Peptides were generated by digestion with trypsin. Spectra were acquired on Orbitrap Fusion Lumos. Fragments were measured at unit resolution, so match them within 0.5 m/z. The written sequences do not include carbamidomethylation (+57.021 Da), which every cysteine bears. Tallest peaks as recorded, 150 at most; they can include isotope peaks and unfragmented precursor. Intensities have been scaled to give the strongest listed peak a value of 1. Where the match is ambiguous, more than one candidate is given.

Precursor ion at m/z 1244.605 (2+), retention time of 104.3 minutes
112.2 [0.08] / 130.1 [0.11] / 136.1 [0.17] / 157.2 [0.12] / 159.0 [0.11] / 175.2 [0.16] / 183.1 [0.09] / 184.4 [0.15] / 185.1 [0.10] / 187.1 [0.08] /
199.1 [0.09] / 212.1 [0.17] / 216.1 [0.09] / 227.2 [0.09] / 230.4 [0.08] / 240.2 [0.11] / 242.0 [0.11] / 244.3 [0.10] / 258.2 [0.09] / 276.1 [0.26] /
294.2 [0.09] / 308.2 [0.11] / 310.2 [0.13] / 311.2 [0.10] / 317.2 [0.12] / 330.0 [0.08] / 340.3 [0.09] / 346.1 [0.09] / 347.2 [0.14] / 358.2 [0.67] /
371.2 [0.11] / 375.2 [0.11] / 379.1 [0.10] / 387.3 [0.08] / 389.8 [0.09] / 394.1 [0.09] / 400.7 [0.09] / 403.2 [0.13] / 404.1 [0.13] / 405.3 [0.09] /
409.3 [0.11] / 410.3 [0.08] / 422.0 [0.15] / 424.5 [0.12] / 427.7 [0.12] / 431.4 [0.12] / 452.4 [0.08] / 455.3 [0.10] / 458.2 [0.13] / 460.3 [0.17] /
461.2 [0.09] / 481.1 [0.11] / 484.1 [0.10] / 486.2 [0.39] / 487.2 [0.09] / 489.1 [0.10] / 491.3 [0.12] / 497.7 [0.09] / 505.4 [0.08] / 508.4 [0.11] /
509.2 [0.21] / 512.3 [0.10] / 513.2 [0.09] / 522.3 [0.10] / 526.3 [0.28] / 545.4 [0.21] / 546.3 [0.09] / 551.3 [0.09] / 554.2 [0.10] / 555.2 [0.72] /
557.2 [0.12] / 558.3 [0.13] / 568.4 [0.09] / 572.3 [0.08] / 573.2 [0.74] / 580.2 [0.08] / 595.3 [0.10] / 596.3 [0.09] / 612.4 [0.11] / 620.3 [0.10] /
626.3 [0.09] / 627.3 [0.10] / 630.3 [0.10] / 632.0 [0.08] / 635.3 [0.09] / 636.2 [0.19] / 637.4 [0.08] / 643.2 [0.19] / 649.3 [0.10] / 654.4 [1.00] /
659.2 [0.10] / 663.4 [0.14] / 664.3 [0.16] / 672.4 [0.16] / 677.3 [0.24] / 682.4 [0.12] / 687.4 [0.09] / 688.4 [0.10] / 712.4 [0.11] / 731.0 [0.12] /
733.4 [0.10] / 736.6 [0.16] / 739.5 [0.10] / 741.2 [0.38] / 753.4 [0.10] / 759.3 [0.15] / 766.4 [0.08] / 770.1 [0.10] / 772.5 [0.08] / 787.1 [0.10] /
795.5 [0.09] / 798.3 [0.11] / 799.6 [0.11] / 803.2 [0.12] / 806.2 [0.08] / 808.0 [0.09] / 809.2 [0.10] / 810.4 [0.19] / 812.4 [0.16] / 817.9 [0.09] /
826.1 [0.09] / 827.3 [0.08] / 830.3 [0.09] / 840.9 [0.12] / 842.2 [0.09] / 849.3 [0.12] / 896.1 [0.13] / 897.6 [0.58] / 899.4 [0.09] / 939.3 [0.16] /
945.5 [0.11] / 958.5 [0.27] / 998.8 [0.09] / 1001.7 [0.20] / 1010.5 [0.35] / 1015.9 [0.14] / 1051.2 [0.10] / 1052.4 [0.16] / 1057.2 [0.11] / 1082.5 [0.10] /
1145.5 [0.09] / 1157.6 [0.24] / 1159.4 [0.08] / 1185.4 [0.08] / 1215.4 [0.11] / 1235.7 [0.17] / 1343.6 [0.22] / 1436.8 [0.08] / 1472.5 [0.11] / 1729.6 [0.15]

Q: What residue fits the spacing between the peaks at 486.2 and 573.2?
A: The gap is 87.0, which matches serine (S), residue mass 87.0.

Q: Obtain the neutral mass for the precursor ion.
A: Take the m/z, subtract 1.00728, multiply what remains by 2, and you get 2487.195 Da.

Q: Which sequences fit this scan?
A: [-17.0265]-QVM[+15.9949]QSWADAEWFLSRPPLAEK
Probability correct: 99%

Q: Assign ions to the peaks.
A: {"159.0": "immonium W", "183.1": "a2", "276.1": "y2", "347.2": "y3", "358.2": "b3", "458.2": "a4", "460.3": "y4", "486.2": "b4", "487.2": "b4 13C", "555.2": "b5-H2O", "557.2": "y5", "573.2": "b5", "654.4": "y6", "672.4": "y11(2+)", "741.2": "b6-H2O", "759.3": "b6", "772.5": "y13(2+)", "810.4": "y7", "830.3": "b7", "897.6": "y8", "945.5": "b8", "1010.5": "y9", "1145.5": "b10", "1157.6": "y10", "1235.7": "precursor-H2O(2+)"}

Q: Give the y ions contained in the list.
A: y2, y3, y4, y5, y6, y7, y8, y9, y10, y11 and y13.